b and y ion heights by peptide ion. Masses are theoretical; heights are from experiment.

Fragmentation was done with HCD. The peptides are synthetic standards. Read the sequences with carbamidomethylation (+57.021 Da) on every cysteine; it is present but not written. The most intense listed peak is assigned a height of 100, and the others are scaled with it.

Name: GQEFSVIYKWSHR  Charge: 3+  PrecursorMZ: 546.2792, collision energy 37
175.119	32	y1
186.087	52	b2
312.178	8	y2
315.130	7	b3
357.196	10	y5 2+
399.210	35	y3
438.727	16	y6 2+
495.269	19	y7 2+
544.804	12	y8 2+
585.289	81	y4
588.320	22	y9 2+
661.854	16	y10 2+
713.384	54	y5
726.375	12	y11 2+
876.448	100	y6
989.532	62	y7
1088.600	12	y8
1175.632	21	y9

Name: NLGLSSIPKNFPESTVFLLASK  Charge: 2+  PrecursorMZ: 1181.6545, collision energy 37
147.113	17	y1
228.134	100	b2
234.145	40	y2
285.156	89	b3
305.182	30	y3
398.240	27	b4
418.266	24	y4
531.350	19	y5
678.419	16	y6
1171.647	22	b11
1191.662	19	y11
1677.921	14	y15

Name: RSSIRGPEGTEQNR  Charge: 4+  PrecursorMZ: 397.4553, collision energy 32
175.119	27	y1
219.798	1	b6 3+
244.140	2	b2
252.149	1	b7 3+
289.162	40	y2
300.682	19	b5 2+
329.193	85	b6 2+
331.172	8	b3
347.853	2	b10 3+
377.720	9	b7 2+
417.220	77	y3
442.241	100	b8 2+
444.257	7	b4
470.752	85	b9 2+
521.275	23	b10 2+
546.263	36	y4
585.797	11	b11 2+
600.358	2	b5
647.311	2	y5
704.332	3	y6

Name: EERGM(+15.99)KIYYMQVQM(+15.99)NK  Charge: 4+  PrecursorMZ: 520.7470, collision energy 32
147.113	19	y1
261.156	25	y2
268.628	6	y4 2+
318.163	15	y5 2+
374.176	4	b6 2+
408.191	56	y3
415.194	7	b3
430.718	6	b7 2+
512.250	26	b8 2+
515.579	3	b12 3+
536.250	82	y4
593.782	40	b9 2+
610.776	2	y9 2+
619.250	15	b5
635.318	100	y5
645.292	35	b15 3+
659.302	35	b10 2+
667.318	7	y10 2+
723.331	14	b11 2+
747.345	30	b6
763.377	22	y6
772.865	5	b12 2+
860.429	11	b7
894.417	4	y7
910.412	3	b14 2+
1023.493	9	b8

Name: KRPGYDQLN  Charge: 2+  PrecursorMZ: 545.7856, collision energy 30
133.061	96	y1
246.145	38	y2
285.203	52	b2
359.188	23	b6 2+
374.203	8	y3
423.217	75	b7 2+
439.278	3	b4
479.759	100	b8 2+
602.341	16	b5
717.368	70	b6
806.368	44	y7
845.426	93	b7
958.510	48	b8
962.469	7	y8

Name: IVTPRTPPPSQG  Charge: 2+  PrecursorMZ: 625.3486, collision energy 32
204.098	27	y2
213.160	88	b2
314.207	23	b3
334.708	2	b6 2+
383.235	16	b7 2+
388.183	12	y4
431.761	15	b8 2+
468.749	9	y9 2+
485.235	30	y5
519.272	7	y10 2+
567.361	9	b5
582.288	31	y6
668.409	29	b6
683.336	2	y7
765.462	5	b7
839.437	5	y8
862.515	9	b8
936.490	100	y9
1037.537	95	y10
1046.599	46	b10
1136.606	9	y11

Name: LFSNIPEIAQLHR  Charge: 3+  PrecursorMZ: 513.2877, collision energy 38
156.593	1	y2 2+
175.119	19	y1
213.135	1	y3 2+
261.160	12	b2
312.178	12	y2
312.682	2	y5 2+
348.192	2	b3
369.224	3	y6 2+
425.262	13	y3
433.746	1	y7 2+
462.235	4	b4
482.272	33	y8 2+
538.814	1	y9 2+
553.320	17	y4
575.319	4	b5
624.358	43	y5
737.442	35	y6
801.414	1	b7
866.484	20	y7
963.537	100	y8
1076.621	2	y9
1190.664	1	y10

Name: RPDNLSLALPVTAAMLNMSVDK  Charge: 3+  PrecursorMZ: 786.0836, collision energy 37
147.113	9	y1
254.161	6	b2
262.140	16	y2
342.177	4	b6 2+
361.208	8	y3
369.188	12	b3
398.719	6	b7 2+
434.238	14	b8 2+
448.240	21	y4
483.231	6	b4
490.780	8	b9 2+
539.306	6	b10 2+
579.281	14	y5
596.315	5	b5
639.364	2	b12 2+
683.347	19	b6
693.324	19	y6
796.431	33	b7
806.408	19	y7
867.468	100	b8
937.448	16	y8
980.552	97	b9
1008.485	20	y9
1079.522	11	y10
1176.674	4	b11
1180.570	19	y11
1279.638	5	y12
1376.691	12	y13

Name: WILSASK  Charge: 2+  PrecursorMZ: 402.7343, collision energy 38
147.113	55	y1
234.145	100	y2
300.171	7	b2
305.182	48	y3
392.214	78	y4
505.298	53	y5
618.382	28	y6

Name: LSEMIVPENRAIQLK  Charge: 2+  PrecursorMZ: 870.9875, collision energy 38
147.113	14	y1
201.123	13	b2
260.197	6	y2
330.166	42	b3
388.255	3	y3
461.206	29	b4
534.812	7	y9 2+
574.291	4	b5
842.521	14	y7
971.563	3	y8
1068.616	100	y9
1167.684	34	y10
1280.769	19	y11
1411.809	6	y12
1627.884	2	y14

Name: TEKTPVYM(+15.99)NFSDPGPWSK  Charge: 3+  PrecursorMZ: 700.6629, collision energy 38
147.113	6	y1
231.098	46	b2
234.145	10	y2
336.179	5	y6 2+
359.193	6	b3
410.216	15	b7 2+
420.224	3	y3
460.240	15	b4
483.734	1	b8 2+
517.277	21	y4
557.293	3	b5
574.298	15	y5
656.361	10	b6
671.351	100	y6
786.378	4	y7
819.425	6	b7
873.410	10	y8
1020.479	3	y9
1134.521	2	y10

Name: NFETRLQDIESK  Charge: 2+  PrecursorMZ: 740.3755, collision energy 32
147.113	23	y1
234.145	76	y2
262.119	15	b2
363.187	16	y3
391.161	6	b3
476.271	27	y4
502.743	11	b8 2+
545.299	11	y9 2+
591.298	6	y5
609.820	3	y10 2+
623.807	1	b10 2+
648.310	8	b5
683.354	7	y11 2+
719.357	2	y6
761.394	6	b6
832.441	2	y7
889.453	14	b7
1004.480	100	b8
1089.590	10	y9
1117.564	21	b9
1218.632	26	y10
1246.606	53	b10
1333.638	11	b11

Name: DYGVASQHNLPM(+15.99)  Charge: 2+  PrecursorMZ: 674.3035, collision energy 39
166.053	28	y1
263.106	100	y2
279.098	45	b2
336.119	57	b3
376.190	4	y3
378.179	1	y6 2+
435.187	4	b4
506.225	3	b5
535.258	1	y10 2+
593.257	1	b6
627.292	4	y5
721.315	1	b7
842.383	1	y7
858.374	4	b8
913.420	3	y8
972.417	6	b9
1069.510	1	y10